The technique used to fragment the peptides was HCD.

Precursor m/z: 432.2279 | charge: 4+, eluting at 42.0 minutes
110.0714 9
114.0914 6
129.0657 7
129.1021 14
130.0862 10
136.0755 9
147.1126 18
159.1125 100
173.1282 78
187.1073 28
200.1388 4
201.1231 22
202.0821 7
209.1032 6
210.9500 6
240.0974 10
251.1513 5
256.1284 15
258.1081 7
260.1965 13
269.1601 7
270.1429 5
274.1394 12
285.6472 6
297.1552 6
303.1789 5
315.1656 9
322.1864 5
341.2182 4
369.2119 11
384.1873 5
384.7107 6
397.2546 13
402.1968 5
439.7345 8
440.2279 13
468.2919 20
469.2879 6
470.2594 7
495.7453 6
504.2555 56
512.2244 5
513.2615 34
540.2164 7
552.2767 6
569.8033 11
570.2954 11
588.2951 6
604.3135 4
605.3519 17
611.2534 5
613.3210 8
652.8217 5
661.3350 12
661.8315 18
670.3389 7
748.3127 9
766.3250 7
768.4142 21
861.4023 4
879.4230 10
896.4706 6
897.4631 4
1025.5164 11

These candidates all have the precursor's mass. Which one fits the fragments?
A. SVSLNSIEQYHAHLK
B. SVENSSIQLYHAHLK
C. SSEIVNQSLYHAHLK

The peptide is SVSLNSIEQYHAHLK (A). b and y ions with a match: 17 for A, 9 for B and 8 for C.

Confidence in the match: 99%
Fragment annotation: immonium H 110.0714; y1-H2O 129.1021; y1-NH3 130.0862; immonium Y 136.0755; y1 147.1126; a2 159.1125; int(SL-CO) 173.1282; b2 187.1073; int(SL) 201.1231; int(NS) 202.0821; int(HA) 209.1032; int(EQ-H2O) 240.0974; int(HL) 251.1513; b3-H2O 256.1284; int(EQ) 258.1081; y2 260.1965; b3 274.1394; int(SLN-H2O) 297.1552; y5²⁺ 303.1789; int(SLN) 315.1656; int(AHL) 322.1864; b4-H2O 369.2119; y6²⁺ 384.7107; y3 397.2546; int(SLNS) 402.1968; y7-NH3²⁺ 440.2279; y4 468.2919; y8-H2O²⁺ 504.2555; y8²⁺ 513.2615; y9²⁺ 569.8033; b6 588.2951; y10-H2O²⁺ 604.3135; y5 605.3519; y10²⁺ 613.3210; y11-H2O²⁺ 661.3350; y11-NH3²⁺ 661.8315; y11²⁺ 670.3389; y6 768.4142; y7 896.4706; y8 1025.5164